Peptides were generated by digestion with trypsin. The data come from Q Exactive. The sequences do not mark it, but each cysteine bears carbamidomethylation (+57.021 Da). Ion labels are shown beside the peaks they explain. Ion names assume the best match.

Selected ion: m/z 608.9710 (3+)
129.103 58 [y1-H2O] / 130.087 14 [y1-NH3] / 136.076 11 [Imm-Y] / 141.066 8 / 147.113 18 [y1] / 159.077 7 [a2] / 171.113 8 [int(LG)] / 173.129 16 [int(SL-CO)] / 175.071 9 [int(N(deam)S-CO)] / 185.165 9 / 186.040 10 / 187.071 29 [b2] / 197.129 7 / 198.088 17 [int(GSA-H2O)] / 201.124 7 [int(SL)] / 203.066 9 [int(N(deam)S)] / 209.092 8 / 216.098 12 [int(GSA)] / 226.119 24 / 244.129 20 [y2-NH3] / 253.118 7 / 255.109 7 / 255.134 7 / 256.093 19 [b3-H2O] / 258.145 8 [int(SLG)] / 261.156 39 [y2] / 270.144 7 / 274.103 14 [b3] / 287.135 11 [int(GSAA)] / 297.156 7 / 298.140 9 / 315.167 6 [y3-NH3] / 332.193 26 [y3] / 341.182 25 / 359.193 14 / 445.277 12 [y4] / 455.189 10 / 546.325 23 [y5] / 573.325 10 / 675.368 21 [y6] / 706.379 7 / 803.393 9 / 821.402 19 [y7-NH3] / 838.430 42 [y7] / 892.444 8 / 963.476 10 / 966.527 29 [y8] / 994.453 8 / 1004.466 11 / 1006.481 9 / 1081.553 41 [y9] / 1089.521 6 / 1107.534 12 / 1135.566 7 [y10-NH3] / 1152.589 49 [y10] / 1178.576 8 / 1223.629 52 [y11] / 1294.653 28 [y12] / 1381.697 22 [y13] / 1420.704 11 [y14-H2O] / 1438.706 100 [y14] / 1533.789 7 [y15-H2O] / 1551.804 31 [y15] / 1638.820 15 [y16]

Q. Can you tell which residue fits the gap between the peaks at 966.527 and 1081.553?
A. The gap amounts to 115.026; the matching residue is aspartate (D) at residue mass 115.027.

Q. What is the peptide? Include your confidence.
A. {"AN(deam)SLGSAAADKYETLANK": 0.98}